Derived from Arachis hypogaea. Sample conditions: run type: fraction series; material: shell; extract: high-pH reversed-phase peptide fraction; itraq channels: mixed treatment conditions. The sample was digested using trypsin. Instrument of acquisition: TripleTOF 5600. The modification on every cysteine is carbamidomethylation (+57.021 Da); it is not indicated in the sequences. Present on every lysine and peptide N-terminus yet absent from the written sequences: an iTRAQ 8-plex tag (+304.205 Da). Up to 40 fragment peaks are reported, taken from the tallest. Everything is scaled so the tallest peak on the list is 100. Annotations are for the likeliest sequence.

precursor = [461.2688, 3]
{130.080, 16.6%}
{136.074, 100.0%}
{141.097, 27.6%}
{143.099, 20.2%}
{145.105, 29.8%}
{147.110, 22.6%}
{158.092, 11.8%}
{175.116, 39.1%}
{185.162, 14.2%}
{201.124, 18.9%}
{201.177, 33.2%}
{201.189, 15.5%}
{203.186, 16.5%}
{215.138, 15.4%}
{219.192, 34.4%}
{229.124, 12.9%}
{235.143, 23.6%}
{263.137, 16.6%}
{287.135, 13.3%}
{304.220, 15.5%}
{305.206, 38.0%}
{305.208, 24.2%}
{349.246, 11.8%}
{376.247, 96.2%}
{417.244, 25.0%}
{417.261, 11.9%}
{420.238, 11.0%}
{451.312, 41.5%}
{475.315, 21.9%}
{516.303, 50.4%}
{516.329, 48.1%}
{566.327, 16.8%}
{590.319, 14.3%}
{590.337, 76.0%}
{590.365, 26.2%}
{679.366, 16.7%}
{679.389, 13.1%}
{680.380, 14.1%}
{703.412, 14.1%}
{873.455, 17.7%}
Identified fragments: [(175.116, "y1"), (417.244, "y3"), (516.303, "y4"), (679.366, "y5"), (376.247, "b1"), (475.315, "b2"), (590.337, "b3"), (703.412, "b4"), (158.092, "y1-17"), (287.135, "y2-17"), (136.074, "immonium Y"), (305.208, "whole tag")]
Suggested sequence: AVDLYVLER
Match probability: 99%
PTMs: only the fixed ones | Formula: C56[13C]7H104N15[15N]O18 | Theoretical neutral mass: 1380.7920 Da | Cleavages seen: 7 of 8 | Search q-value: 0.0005 | Precursor neutral mass: 1380.785 Da | Order not shown by the fragments: L7-E8